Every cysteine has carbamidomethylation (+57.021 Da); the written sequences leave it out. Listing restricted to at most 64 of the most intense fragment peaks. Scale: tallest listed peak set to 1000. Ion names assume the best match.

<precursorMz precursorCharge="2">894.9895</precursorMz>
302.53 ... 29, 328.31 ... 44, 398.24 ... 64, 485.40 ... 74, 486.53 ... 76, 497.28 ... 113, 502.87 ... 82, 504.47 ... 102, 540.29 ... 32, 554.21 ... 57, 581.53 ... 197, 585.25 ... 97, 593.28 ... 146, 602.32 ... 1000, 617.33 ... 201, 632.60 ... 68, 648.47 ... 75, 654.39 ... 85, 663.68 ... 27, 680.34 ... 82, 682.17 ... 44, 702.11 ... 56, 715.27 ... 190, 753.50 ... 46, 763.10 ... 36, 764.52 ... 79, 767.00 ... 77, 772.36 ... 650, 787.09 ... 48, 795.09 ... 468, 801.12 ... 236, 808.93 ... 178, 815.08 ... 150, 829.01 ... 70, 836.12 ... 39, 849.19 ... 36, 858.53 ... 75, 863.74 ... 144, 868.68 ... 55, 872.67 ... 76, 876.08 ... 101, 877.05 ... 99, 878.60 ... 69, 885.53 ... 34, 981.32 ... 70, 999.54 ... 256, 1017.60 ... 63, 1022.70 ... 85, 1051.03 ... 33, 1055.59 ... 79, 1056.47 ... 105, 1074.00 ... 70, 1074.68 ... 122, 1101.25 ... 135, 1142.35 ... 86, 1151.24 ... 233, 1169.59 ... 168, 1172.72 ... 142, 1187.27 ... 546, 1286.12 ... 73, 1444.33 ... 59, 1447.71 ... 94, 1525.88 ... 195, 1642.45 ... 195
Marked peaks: y3-NH3 at 328.31, b5 at 504.47, y5-NH3 at 585.25, y5 at 602.32, b6 at 617.33, y6 at 715.27, y7 at 772.36, y15++ at 801.12, y8 at 885.53, b10-H2O at 999.54, b10 at 1017.60, b11-H2O at 1056.47, b11 at 1074.68, b12-H2O at 1169.59, y11 at 1172.72, b12 at 1187.27, b15-H2O at 1525.88
Possible sequences:
1. TSPAFIASELGLPCVVK (confidence 0.99)
Mods: only the fixed ones
Monoisotopic mass: 1787.9492 Da
Share of listed intensity explained: 49%
Neutral mass: 1787.964 Da
Residues whose order the peaks leave open: T1-S2, P3-F5, A7-E9, P13-K17

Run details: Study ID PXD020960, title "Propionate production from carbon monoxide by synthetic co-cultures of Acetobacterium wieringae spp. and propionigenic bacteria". The study covers Acetobacterium wieringae and Anaerotignum neopropionicum DSM 3847. Conditions of this sample: strain: Acetobacterium wieringae strain JM + Anaerotignum neopropionicum DSM 3847; material: cell pellet; treatment: carbon monoxide with 20 mM acetate; medium: basal medium with 1 mM formate, 0.1 g/L yeast extract, 20 mM acetate, CO/N2/CO2 (50:30:20) headspace; time: day 15; extract: SDS lysate, in-gel trypsin digest; fraction: gel slice 3. Proteins were digested with trypsin. How were the spectra acquired? On LTQ Orbitrap, using CID. Fragment masses are of low resolution, good to about 0.5 m/z.